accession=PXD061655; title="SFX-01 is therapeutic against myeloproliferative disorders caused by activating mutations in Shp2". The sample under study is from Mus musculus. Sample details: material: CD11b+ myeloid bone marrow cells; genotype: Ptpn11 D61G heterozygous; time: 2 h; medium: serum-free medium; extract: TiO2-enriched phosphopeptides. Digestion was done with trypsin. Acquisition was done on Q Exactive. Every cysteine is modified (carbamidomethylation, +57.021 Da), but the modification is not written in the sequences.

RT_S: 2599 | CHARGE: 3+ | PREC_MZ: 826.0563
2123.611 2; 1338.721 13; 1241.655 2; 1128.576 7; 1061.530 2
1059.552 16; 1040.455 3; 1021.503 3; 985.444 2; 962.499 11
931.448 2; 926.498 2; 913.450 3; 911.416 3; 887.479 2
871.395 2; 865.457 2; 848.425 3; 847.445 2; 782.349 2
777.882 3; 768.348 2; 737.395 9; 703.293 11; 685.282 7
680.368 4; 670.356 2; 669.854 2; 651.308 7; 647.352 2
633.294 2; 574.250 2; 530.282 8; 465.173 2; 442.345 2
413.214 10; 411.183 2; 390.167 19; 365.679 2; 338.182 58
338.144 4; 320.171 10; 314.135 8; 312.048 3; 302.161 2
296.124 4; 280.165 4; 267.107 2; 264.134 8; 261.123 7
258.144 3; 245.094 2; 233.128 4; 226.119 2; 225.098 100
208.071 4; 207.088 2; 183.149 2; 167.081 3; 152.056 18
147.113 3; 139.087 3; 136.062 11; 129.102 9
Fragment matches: 129.102: y1-18; 147.113: y1; 207.088: b2-18; 225.098: b2; 226.119: int PQ; 233.128: int PY-28; 258.144: y2-18; 261.123: int PY; 267.107: int HE; 296.124: int PSE-18; 314.135: int PSE; 320.171: b3-18; 338.182: b3; 365.679: b7-18^2+; 390.167: int EPY; 413.214: y3; 530.282: y10^2+; 574.250: int PSEPY; 633.294: b6-18; 651.308: b6; 669.854: y13-98^2+; 670.356: y13-98^2+ isotope; 680.368: y6; 703.293: int PSEPYE; 737.395: y7; 847.445: y8-18; 848.425: y8-17; 865.457: y8; 911.416: b8; 962.499: y9; 1040.455: b9; 1059.552: y10; 1128.576: y11-98; 1241.655: y12-98; 1338.721: y13-98
Leading candidate: SHIPSEPYEPIS(ph)PPQGPAVHEK, confident
Chemical formula: C108H163N28O37P | Calculated monoisotopic mass: 2475.1472 Da | Share of listed intensity explained: 77% | Cleavages seen: 12 of 21 | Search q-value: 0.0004 | Protein match: Nuclear receptor corepressor 1 (Ncor1, Q60974) | Residues the ladder does not order: S1-H2, P4-E6, P7-Y8, P10-S12, P17-V19, H20-E21